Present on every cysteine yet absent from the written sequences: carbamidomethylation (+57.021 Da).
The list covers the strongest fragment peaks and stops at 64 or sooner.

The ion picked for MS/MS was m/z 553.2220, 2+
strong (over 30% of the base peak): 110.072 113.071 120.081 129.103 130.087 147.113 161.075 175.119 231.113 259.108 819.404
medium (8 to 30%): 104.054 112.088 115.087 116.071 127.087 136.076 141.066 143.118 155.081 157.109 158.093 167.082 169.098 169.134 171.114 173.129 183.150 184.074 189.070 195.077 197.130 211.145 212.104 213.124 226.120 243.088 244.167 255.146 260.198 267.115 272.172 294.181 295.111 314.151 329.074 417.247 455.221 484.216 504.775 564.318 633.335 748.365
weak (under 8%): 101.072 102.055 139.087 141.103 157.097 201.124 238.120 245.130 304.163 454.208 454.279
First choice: GMADS[Phospho]FLER
P(correct): 99%
Mods: phosphorylation on S5 | Molecular formula: C43H69N12O18PS | Calculated monoisotopic mass: 1104.4311 Da | Error: -1.5 ppm | Explained intensity: 29% | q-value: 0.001 | Observed mass: 1104.429 Da
Fragment matches:
* 175.119 = y1
* 304.163 = y2
* 417.247 = y3
* 564.318 = y4
* 189.070 = b2
* 157.109 = y1-H2O
* 158.093 = y1-NH3
* 633.335 = y5-H3PO4
* 748.365 = y6-H3PO4
* 819.404 = y7-H3PO4
* 161.075 = a2
* 102.055 = immonium E
* 104.054 = immonium M
* 112.088 = immonium R-NH3
* 120.081 = immonium F

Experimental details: In terms of species, the sample is from Neurospora crassa. The protein sample was treated with trypsin for digestion. MS used: Q Exactive.